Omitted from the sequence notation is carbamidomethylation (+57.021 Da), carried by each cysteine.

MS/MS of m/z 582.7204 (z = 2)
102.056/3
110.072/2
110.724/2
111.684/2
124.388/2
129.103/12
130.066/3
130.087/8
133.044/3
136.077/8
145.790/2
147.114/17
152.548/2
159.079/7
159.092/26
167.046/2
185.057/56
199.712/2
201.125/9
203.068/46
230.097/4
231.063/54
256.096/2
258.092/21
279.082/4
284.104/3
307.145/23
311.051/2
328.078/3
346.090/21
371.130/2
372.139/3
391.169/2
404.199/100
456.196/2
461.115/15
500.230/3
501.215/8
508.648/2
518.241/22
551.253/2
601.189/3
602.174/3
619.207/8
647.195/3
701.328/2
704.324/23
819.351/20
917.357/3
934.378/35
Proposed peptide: DDDDWNPCK
How sure: 0.99
Also possible: none close
Monoisotopic mass: 1163.4190 Da
Error: +6.3 ppm
Bonds covered: 7 of 8
Protein: Importin subunit beta-1 (KPNB1, Q14974)
Location: 338-346
Protein's organism: Homo sapiens
Precursor neutral mass: 1163.426 Da
Ion assignments: 129.103 y1-H2O; 130.087 y1-NH3; 133.044 imm C(cam); 147.114 y1; 159.092 imm W; 203.068 a2; 230.097 PC-CO internal; 231.063 b2; 258.092 PC internal; 307.145 y2; 328.078 b3-H2O; 346.090 b3; 404.199 y3; 461.115 b4; 500.230 y4-H2O; 501.215 y4-NH3; 518.241 y4; 619.207 a5; 647.195 b5; 704.324 y5; 819.351 y6; 917.357 y7-NH3; 934.378 y7

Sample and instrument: In terms of species, the sample is from Homo sapiens. Conditions of this sample: strain: HMEC; material: cell line. For these spectra the fragmentation method was HCD.